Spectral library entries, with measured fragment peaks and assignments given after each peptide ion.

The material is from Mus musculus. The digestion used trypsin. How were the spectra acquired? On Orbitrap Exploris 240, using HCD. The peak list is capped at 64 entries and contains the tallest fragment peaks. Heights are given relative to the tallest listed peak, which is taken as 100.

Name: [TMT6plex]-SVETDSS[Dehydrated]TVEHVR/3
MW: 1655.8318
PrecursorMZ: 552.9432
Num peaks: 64
110.07 52 imm. H
157.06 5 int. SS[Dehydrated]
158.09 5 y(1)-NH3+
171.07 8 int. S[Dehydrated]T
173.13 10
175.12 39 y(1)+
195.07 7
206.12 10 y(3)++
209.14 6 int. HV-CO
217.08 15 int. TD
225.12 6
228.10 5
230.17 29 cleaved tag
237.13 8 int. HV
248.18 26
249.10 9 int. EH-H2O
254.07 5
267.11 10 int. EH
274.18 17 y(2)+
314.67 7
317.20 27 b(1)+
345.19 8
366.17 12 int. VEH
376.27 12
388.27 16 a(2)+
394.21 15 y(3)-NH3+
396.70 9 y(7)-NH3++
398.25 5 b(2)-H2O+
411.24 35 y(3)+
416.26 71 b(2)+
467.22 6 int. TVEH
490.31 5
505.31 6
517.31 25 a(3)+
519.21 7
522.27 8 y(4)-H2O+
523.25 5 y(4)-NH3+
536.24 8
540.28 54 y(4)+
544.30 5
545.30 100 b(3)+
547.25 5
568.29 5
591.36 5
602.32 10
602.36 7
618.36 5 a(4)+
622.32 6 y(5)-NH3+
628.34 31 b(4)-H2O+
639.35 41 y(5)+
646.35 29 b(4)+
689.39 5
740.39 36 y(6)+
743.37 7 b(5)-H2O+
761.38 78 b(5)+
791.40 7 y(7)-H2O+
792.39 10 y(7)-NH3+
809.41 65 y(7)+
848.41 9 b(6)+
896.44 15 y(8)+
899.42 7 b(7)-H2O+
917.43 20 b(7)+
1000.46 5 b(8)-H2O+
1011.47 5 y(9)+
Confidence in the match: probable

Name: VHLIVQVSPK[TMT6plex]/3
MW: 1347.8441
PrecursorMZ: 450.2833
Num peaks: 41
110.07 33 imm. H
120.08 10
147.95 4
152.93 4
156.07 4
157.09 6
166.06 11
167.43 4
175.12 6
204.08 4
214.24 4
219.92 4
220.10 9
223.15 5 int. HL-CO
227.17 5 int. LI
228.11 9
228.13 4 int. VQ
230.17 32 cleaved tag
237.13 36 b(2)+
237.16 18 y(2)++
248.18 16
251.15 12 int. HL
256.09 4
276.76 4
317.92 4
350.21 51 b(3)+
376.27 55 y(1)+
392.22 8
407.48 4
435.30 4 a(4)+
463.30 31 b(4)+
473.29 7
473.32 100 y(2)+
475.25 4
542.34 7 y(3)-H2O+
560.35 12 y(3)+
562.36 34 b(5)+
598.49 5
690.42 11 b(6)+
820.48 4
1377.70 5
Confidence in the match: confident